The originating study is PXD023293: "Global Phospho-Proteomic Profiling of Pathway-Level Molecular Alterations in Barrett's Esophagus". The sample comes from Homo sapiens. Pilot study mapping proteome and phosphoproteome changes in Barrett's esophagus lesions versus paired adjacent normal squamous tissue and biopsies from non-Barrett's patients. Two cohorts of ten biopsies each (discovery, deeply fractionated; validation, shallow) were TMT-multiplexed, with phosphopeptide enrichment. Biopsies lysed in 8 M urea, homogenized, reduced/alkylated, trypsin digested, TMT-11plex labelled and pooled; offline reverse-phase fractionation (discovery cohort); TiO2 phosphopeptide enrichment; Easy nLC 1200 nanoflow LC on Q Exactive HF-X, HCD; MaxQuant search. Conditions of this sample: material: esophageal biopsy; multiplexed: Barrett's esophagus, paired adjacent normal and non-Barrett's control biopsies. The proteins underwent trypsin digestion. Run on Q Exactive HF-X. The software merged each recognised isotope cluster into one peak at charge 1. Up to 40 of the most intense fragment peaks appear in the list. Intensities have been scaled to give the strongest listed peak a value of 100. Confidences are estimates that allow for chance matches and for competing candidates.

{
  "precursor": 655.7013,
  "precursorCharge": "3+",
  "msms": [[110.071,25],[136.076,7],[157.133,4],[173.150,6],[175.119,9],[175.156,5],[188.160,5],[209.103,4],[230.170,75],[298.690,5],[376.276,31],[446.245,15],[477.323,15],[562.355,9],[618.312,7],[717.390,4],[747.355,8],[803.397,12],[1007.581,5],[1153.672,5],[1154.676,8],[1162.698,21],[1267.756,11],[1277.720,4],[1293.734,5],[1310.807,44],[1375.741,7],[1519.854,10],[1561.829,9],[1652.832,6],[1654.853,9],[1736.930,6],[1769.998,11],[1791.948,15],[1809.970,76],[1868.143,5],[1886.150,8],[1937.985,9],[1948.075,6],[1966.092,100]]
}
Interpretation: [+229.1629]-TDLEDK[+229.1629]NEWK[+229.1629] (almost certain, 99%)
Formula: C79[13C]12H144N17[15N]3O27
Error: -0.1 ppm
Explained intensity: 28%
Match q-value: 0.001
Species: Homo sapiens
Measured neutral mass: 1964.082 Da
Peptide ends: one end was not made by the enzyme
Annotation: 230.170 is whole tag; 376.276 is y1; 1162.698 is y5; 446.245 is b2; 803.397 is b5; 1519.854 is y8; 562.355 is y2; 1277.720 is y6